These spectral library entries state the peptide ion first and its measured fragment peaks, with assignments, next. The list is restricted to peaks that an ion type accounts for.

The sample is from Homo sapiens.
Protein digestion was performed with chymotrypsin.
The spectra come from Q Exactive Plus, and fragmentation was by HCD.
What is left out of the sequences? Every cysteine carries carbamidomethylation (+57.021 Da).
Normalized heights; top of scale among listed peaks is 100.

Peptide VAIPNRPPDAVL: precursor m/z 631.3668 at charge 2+
mz:132.102 ab:6 [y1]
mz:143.118 ab:12 [a2]
mz:171.112 ab:38 [b2]
mz:231.170 ab:5 [y2]
mz:284.196 ab:5 [b3]
mz:368.203 ab:5 [internal PNR]
mz:480.765 ab:3 [b9^2]
mz:489.771 ab:17 [y9^2]
mz:611.341 ab:5 [y6]
mz:677.336 ab:10 [internal PNRPPD]
mz:767.437 ab:2 [y7]
mz:881.481 ab:5 [y8]
mz:960.522 ab:6 [b9]
mz:978.534 ab:100 [y9]
mz:1031.560 ab:7 [b10]
mz:1091.621 ab:4 [y10]
mz:1130.630 ab:2 [b11]
Conf.: 99%

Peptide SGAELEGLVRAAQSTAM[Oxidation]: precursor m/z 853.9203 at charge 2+
mz:145.060 ab:11 [b2]
mz:166.053 ab:100 [y1]
mz:173.092 ab:18 [y2-CH4SO]
mz:201.087 ab:13 [internal AE]
mz:216.097 ab:27 [b3]
mz:237.090 ab:74 [y2]
mz:243.133 ab:9 [internal EL]
mz:317.146 ab:9 [a4]
mz:327.129 ab:16 [b4-H2O]
mz:338.137 ab:16 [y3]
mz:345.140 ab:39 [b4]
mz:407.159 ab:11 [y4-H2O]
mz:425.168 ab:18 [y4]
mz:430.229 ab:11 [a5]
mz:440.210 ab:8 [b5-H2O]
mz:458.224 ab:15 [b5]
mz:587.265 ab:8 [b6]
mz:644.286 ab:7 [b7]
mz:757.368 ab:8 [b8]
mz:851.402 ab:29 [y8]
mz:886.472 ab:10 [y9-CH4SO]
mz:950.470 ab:24 [y9]
mz:1012.542 ab:17 [b10]
mz:1056.580 ab:21 [y11-CH4SO]
mz:1063.553 ab:9 [y10]
mz:1083.578 ab:12 [b11]
mz:1120.576 ab:49 [y11]
mz:1126.616 ab:9 [a12]
mz:1154.613 ab:30 [b12]
mz:1185.619 ab:13 [y12-CH4SO]
mz:1249.620 ab:34 [y12]
mz:1254.681 ab:9 [a13]
mz:1282.673 ab:44 [b13]
mz:1362.699 ab:12 [y13]
mz:1369.708 ab:15 [b14]
mz:1470.756 ab:16 [b15]
mz:1541.787 ab:16 [b16]
Conf.: 99%